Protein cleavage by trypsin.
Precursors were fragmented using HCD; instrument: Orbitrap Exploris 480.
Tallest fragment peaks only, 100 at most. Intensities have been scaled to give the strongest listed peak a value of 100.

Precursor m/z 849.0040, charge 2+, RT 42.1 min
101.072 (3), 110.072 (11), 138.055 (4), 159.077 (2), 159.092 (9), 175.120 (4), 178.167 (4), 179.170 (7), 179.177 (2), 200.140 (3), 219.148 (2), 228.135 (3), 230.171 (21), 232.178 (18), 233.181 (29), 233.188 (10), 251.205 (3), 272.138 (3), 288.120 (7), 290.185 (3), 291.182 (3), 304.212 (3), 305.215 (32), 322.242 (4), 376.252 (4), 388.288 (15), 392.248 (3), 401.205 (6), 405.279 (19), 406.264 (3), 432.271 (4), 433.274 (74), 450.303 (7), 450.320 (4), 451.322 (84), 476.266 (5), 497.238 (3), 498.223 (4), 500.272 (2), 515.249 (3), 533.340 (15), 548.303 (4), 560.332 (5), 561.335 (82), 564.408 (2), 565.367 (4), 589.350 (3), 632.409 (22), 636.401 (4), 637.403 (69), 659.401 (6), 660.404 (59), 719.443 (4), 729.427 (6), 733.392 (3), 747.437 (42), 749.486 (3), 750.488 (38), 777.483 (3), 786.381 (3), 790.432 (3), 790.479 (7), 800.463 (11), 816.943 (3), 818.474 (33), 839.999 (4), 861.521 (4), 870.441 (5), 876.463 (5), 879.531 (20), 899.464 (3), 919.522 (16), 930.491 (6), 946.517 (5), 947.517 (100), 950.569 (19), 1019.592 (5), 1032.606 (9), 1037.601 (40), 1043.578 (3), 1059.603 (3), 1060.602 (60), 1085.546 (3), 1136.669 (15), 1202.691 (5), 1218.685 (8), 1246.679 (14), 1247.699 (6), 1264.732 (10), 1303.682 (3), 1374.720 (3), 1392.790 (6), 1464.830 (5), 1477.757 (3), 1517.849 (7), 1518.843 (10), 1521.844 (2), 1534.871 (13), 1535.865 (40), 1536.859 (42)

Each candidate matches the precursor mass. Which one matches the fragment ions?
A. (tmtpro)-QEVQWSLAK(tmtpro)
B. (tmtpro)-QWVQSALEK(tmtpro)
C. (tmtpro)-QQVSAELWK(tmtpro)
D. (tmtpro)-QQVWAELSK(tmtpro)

C, (tmtpro)-QQVSAELWK(tmtpro). b and y ions with a match: 4 for A, 4 for B, 16 for C and 8 for D.

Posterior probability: 99%
Peak identities:
| m/z | ion |
|---|---|
| 451.322 | y1 |
| 637.403 | y2 |
| 750.488 | y3 |
| 879.531 | y4 |
| 950.569 | y5 |
| 1037.601 | y6 |
| 1136.669 | y7 |
| 1264.732 | y8 |
| 433.274 | b1 |
| 561.335 | b2 |
| 660.404 | b3 |
| 747.437 | b4 |
| 818.474 | b5 |
| 947.517 | b6 |
| 1060.602 | b7 |
| 1246.679 | b8 |
| 861.521 | y4-H2O |
| 1019.592 | y6-H2O |
| 1247.699 | y8-NH3 |
| 729.427 | b4-H2O |
| 800.463 | b5-H2O |
| 930.491 | b6-NH3 |
| 1043.578 | b7-NH3 |
| 405.279 | a1 |
| 533.340 | a2 |
| 632.409 | a3 |
| 719.443 | a4 |
| 790.479 | a5 |
| 919.522 | a6 |
| 1032.606 | a7 |
| 1218.685 | a8 |
| 839.999 | prec-H2O²⁺ |
| 159.077 | int SA |
| 200.140 | int QV-CO |
| 228.135 | int QV |
| 288.120 | int SAE |
| 401.205 | int SAEL |
| 101.072 | imm. Q |
| 159.092 | imm. W |
| 305.215 | whole tag |